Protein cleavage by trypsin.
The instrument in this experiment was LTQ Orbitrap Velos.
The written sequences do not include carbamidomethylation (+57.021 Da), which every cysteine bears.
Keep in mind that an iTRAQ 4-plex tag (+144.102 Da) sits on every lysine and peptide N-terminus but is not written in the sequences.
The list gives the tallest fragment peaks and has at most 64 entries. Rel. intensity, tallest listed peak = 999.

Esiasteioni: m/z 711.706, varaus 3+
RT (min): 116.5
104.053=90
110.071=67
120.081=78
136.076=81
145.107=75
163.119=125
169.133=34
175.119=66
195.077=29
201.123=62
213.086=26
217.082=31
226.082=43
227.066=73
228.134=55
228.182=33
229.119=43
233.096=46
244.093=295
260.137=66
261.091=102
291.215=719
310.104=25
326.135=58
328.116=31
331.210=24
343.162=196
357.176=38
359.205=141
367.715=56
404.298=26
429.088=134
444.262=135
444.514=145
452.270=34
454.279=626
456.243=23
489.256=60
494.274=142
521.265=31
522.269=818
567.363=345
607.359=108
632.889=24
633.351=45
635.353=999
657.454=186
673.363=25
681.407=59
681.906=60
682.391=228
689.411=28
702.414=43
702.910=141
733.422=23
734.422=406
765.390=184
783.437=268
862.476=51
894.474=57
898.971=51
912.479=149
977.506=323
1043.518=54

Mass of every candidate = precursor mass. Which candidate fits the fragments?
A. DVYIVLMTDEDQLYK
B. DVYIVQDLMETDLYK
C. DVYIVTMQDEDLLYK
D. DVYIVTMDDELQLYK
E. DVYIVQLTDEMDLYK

Answer: B

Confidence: 99%
Matched peaks: {"immonium M": 104.053, "immonium Y": 136.076, "int(DL-CO)": 201.123, "int(TD)": 217.082, "int(VQ)": 228.134, "int(DL)": 229.119, "int(ME-CO)": 233.096, "int(QD)": 244.093, "b1": 260.137, "int(ME)": 261.091, "y1": 291.215, "a2": 331.210, "int(VQD)": 343.162, "int(QDL)": 357.176, "b2": 359.205, "y2": 454.279, "int(IVQD)": 456.243, "a3": 494.274, "b3": 522.269, "y3": 567.363, "a4": 607.359, "b4": 635.353, "y4": 682.391, "b5": 734.422, "y5": 783.437, "b6": 862.476, "y6-H2O": 894.474, "y6": 912.479, "b7": 977.506, "y7": 1043.518}